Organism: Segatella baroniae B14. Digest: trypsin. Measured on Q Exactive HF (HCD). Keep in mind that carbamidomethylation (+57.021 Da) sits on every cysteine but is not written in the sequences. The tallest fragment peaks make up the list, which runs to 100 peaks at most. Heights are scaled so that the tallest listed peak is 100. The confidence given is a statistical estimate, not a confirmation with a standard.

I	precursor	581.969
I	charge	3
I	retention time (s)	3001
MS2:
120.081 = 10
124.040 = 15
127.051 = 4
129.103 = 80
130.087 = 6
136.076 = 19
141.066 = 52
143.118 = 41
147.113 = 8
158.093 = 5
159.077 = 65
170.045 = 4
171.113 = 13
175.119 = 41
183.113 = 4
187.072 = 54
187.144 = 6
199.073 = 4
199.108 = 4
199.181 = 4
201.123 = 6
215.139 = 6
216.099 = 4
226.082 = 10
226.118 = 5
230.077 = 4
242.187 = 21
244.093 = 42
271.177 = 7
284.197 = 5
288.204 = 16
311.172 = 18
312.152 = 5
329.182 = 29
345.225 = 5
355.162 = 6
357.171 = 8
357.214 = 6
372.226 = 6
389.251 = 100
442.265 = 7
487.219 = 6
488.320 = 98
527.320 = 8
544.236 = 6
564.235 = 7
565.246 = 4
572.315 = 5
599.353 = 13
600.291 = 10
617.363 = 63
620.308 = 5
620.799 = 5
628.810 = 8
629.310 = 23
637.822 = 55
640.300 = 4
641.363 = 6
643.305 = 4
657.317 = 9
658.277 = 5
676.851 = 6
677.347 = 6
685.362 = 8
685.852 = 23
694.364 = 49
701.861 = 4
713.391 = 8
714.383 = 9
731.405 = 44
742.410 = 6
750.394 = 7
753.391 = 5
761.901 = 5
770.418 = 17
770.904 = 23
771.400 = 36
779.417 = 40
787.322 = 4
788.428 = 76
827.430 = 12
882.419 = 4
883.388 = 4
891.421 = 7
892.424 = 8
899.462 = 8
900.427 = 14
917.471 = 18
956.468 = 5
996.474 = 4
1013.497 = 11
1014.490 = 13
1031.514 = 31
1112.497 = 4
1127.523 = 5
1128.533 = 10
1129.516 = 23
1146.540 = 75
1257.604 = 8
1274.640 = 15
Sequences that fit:
#1 GEGILKDNEGNEVTLR	very strong
Explained intensity: 74%
Cleavages seen: 14 of 15
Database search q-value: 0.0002
Protein: Phosphohexomutase (PBR_1766, D8DYE5)
What each peak is: 143.118 int(GI-CO), 158.093 y1-NH3+, 159.077 a2+, 171.113 int(GI), 175.119 y1+, 183.113 int(VT-H2O), 187.072 b2+, 187.144 int(TL-CO), 201.123 int(VT), 215.139 int(TL), 216.099 a3+, 226.082 b3-H2O+, 230.077 int(DN), 242.187 int(LK), 244.093 b3+, 271.177 y2-NH3+, 284.197 int(GIL), 288.204 y2+, 357.214 int(LKD), 372.226 y3-NH3+, 389.251 y3+, 487.219 int(KDNE), 488.320 y4+, 599.353 y5-H2O+, 617.363 y5+, 628.810 y11-H2O++, 629.310 y11-NH3++, 637.822 y11++, 685.362 y12-H2O++, 685.852 y12-NH3++, 694.364 y12++, 713.391 b7+, 714.383 y6-NH3+, 731.405 y6+, 770.418 y7-H2O+, 770.904 y14-NH3++, 771.400 y7-NH3+, 779.417 y14++, 788.428 y7+, 827.430 b8+, 899.462 y8-H2O+, 917.471 y8+, 956.468 b9+, 996.474 b10-NH3+, 1013.497 b10+, 1014.490 y9-NH3+, 1031.514 y9+, 1128.533 y10-H2O+, 1129.516 y10-NH3+, 1146.540 y10+, 1257.604 y11-NH3+, 1274.640 y11+